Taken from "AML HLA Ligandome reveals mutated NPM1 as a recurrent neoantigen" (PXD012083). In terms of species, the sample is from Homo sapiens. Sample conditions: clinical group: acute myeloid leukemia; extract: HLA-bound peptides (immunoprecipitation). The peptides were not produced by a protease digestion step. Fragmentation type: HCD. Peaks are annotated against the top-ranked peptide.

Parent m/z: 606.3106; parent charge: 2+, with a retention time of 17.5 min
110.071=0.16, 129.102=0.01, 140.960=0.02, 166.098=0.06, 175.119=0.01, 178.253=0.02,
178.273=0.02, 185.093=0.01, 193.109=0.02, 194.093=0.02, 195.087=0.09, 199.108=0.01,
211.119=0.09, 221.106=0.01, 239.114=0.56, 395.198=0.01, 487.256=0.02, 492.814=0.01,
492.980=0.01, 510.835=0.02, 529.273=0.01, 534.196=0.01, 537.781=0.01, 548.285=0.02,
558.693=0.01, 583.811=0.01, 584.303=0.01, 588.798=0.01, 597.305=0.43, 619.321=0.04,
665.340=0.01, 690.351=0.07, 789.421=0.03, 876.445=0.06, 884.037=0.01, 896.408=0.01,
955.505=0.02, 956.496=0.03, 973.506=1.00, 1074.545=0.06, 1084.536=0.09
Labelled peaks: {"175.119": "y1", "548.285": "y5", "619.321": "y6", "690.351": "y7", "789.421": "y8", "876.445": "y9", "973.506": "y10", "487.256": "y10^2", "1074.545": "y11", "537.781": "y11^2", "239.114": "b2", "955.505": "y10-H2O", "529.273": "y11-NH3^2", "221.106": "b2-H2O", "211.119": "a2", "597.305": "precursor-H2O^2", "185.093": "int PS", "199.108": "int TP", "110.071": "immonium H"}
Candidates, best first: {"HTPSVAASSQAR": 0.99}
Mass error: +1.0 ppm | Intensity explained: 83% | Backbone bonds with an ion: 8 of 11 | Protein's organism: Homo sapiens | Stretches of unproven order: S8-A11